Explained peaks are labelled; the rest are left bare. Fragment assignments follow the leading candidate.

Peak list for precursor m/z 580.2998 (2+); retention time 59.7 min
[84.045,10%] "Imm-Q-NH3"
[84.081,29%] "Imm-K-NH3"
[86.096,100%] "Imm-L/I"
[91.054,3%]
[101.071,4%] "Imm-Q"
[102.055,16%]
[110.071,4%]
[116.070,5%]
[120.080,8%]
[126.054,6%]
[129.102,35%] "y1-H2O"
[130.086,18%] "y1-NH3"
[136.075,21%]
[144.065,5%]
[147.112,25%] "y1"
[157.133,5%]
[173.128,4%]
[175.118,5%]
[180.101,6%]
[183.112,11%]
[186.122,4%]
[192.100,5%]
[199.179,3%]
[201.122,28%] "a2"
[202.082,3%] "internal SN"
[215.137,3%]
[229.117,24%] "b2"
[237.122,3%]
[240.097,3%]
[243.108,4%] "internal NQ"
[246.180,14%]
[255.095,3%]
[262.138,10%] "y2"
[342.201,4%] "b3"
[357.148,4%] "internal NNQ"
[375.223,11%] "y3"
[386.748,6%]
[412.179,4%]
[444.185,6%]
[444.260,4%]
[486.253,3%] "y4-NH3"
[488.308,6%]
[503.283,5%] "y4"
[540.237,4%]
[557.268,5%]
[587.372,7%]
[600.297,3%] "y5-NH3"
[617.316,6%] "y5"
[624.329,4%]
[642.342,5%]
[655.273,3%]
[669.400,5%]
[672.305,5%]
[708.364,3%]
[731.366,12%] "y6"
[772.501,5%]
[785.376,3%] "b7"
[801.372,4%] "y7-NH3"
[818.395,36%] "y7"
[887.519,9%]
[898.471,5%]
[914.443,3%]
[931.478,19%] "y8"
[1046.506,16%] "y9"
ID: LDLSNNQIDK - 99%
PTMs: none; Formula: C48H82N14O19; Calculated mass: 1158.5881 Da; Bonds covered: 9 of 9; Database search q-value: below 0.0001; Protein: Uncharacterized protein (MEDL_62856, A0A8S3V091); Neutral mass: 1158.585 Da; Stretches of unproven order: none

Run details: Sample origin: Mytilus edulis. Proteins were digested with trypsin. The instrument used was Q Exactive.